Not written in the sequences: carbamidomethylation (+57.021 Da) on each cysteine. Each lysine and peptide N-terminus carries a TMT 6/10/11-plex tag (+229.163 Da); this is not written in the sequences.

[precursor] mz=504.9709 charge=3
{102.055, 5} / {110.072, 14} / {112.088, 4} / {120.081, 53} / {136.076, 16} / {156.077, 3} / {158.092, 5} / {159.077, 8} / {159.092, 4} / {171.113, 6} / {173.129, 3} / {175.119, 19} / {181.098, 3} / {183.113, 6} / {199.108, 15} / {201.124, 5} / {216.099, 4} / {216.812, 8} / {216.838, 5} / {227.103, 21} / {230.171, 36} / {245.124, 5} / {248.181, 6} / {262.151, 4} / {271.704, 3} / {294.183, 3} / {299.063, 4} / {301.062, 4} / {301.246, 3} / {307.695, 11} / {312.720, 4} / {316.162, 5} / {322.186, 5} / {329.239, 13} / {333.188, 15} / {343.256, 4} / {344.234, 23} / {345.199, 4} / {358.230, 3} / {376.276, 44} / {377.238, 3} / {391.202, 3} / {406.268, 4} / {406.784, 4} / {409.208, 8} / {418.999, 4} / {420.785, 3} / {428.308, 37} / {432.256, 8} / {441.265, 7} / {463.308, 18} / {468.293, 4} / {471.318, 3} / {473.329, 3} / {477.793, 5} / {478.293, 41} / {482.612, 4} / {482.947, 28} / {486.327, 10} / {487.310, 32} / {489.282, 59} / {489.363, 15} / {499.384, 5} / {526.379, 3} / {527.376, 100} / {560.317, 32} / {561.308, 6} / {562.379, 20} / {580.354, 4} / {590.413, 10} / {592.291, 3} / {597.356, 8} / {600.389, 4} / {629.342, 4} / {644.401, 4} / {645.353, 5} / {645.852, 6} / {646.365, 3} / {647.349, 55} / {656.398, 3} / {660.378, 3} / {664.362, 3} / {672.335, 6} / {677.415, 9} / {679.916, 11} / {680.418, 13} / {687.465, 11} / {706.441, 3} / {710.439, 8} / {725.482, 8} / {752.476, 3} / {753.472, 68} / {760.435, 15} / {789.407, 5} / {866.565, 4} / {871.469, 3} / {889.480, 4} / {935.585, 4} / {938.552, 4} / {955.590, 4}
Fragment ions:
* 175.119 = y1
* 262.151 = y2
* 333.188 = y3
* 432.256 = y4
* 489.282 = y5
* 560.317 = y6
* 647.349 = y7
* 760.435 = y8
* 889.480 = y9
* 329.239 = b1
* 428.308 = b2
* 527.376 = b3
* 753.472 = b5
* 866.565 = b6
* 158.092 = y1-NH3
* 245.124 = y2-NH3
* 316.162 = y3-NH3
* 629.342 = y7-H2O
* 871.469 = y9-H2O
* 935.585 = b7-H2O
* 301.246 = a1
* 499.384 = a3
* 725.482 = a5
* 216.099 = internal-SAG
* 102.055 = immonium E
* 112.088 = immonium R-NH3
* 230.171 = tag ion
Top candidate: VVVPELSAGVASR
Match confidence: 99%
Mods: only the fixed ones | Intensity explained: 45% | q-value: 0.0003 | Precursor neutral mass: 1511.891 Da

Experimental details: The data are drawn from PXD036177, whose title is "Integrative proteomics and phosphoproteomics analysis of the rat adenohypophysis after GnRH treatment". In terms of species, the sample is from Rattus norvegicus. Sample details: material: adenohypophysis; multiplexed conditions: negative control and GnRH (gonadorelin) treated. enzyme=trypsin. Spectra from Q Exactive HF, fragmentation method HCD.